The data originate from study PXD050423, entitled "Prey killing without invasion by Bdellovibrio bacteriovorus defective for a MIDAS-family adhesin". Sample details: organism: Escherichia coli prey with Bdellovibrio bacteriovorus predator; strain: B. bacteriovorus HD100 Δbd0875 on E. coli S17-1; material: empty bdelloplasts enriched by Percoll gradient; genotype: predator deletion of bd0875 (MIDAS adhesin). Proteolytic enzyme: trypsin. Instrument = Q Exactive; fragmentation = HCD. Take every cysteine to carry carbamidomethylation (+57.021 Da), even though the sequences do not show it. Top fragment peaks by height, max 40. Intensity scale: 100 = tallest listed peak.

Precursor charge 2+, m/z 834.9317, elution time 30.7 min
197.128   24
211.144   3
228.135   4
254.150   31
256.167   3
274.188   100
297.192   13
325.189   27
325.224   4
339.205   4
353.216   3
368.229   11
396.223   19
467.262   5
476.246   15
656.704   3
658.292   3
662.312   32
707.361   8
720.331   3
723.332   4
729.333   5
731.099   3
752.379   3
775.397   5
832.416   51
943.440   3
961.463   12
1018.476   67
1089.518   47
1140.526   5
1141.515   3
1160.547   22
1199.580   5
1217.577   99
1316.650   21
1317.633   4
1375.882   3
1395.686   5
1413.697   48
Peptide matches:
  AAIPVGAAGEGIGESDVR 0.99
Theoretical neutral mass: 1667.8479 Da | Intensity explained: 90% | Backbone bonds with an ion: 12 of 17
Peak labels: y2 274.188, y4 476.246, y6 662.312, y7 775.397, y8 832.416, y9 961.463, y10 1018.476, y11 1089.518, y12 1160.547, y13 1217.577, y14 1316.650, y15 1413.697, y15^2+ 707.361, b3 256.167, b4 353.216, b16 1395.686, y9-H2O 943.440, y13-H2O 1199.580, a4 325.224, internal PV 197.128, internal IP 211.144, internal VGA 228.135, internal PVG 254.150, internal PVGA 325.189, internal PVGAA 396.223